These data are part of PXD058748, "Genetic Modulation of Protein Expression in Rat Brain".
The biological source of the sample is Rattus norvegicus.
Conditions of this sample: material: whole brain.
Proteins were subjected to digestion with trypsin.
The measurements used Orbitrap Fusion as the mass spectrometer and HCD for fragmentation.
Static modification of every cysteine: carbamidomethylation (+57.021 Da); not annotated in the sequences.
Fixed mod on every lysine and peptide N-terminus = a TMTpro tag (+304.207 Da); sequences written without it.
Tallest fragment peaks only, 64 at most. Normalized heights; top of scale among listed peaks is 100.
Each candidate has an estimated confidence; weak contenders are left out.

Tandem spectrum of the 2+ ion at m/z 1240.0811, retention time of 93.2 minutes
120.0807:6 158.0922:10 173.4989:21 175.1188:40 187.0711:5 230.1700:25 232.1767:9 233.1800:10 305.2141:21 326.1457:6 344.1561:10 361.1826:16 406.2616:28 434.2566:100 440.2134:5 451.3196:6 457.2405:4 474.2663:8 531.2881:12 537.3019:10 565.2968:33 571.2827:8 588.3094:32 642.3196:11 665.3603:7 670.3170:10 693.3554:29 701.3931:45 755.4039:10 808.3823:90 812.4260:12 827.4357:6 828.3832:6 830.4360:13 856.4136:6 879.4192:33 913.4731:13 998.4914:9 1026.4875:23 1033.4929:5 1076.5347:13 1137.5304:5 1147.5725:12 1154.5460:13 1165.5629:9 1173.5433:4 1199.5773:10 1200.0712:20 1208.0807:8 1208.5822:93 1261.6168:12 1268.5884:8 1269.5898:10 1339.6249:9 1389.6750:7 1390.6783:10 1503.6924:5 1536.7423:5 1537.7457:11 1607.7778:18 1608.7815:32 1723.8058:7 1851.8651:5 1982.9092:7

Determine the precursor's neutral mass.
Subtract 1.00728 from the m/z and multiply the result by 2: 2478.148 Da.

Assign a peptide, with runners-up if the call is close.
EMQDAFQNAYM[Oxidation]ELGGLGER
Confidence: 99%

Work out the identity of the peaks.
| m/z | ion |
|---|---|
| 120.08 | imm(F) |
| 158.09 | y1-NH3 |
| 175.12 | y1 |
| 187.07 | int. DA |
| 305.21 | intact tag |
| 344.16 | y3-NH3 |
| 361.18 | y3 |
| 406.26 | a1 |
| 434.26 | b1 |
| 457.24 | y4-NH3 |
| 474.27 | y4 |
| 531.29 | y5 |
| 537.30 | a2 |
| 565.30 | b2 |
| 571.28 | y6-NH3 |
| 588.31 | y6 |
| 665.36 | a3 |
| 693.36 | b3 |
| 701.39 | y7 |
| 808.38 | b4 |
| 812.43 | y8-H2O |
| 830.44 | y8 |
| 879.42 | b5 |
| 913.47 | y9-CH4SO |
| 998.49 | a6 |
| 1026.49 | b6 |
| 1076.53 | y10-CH4SO |
| 1147.57 | y11-CH4SO |
| 1154.55 | b7 |
| 1208.08 | p-CH4SO++ |
| 1261.62 | y12-CH4SO |
| 1268.59 | b8 |
| 1269.59 | b8 isotope |
| 1339.62 | b9 |
| 1389.68 | y13-CH4SO |
| 1390.68 | y13-CH4SO isotope |
| 1536.74 | y14-CH4SO |
| 1607.78 | y15-CH4SO |
| 1608.78 | y15-CH4SO isotope |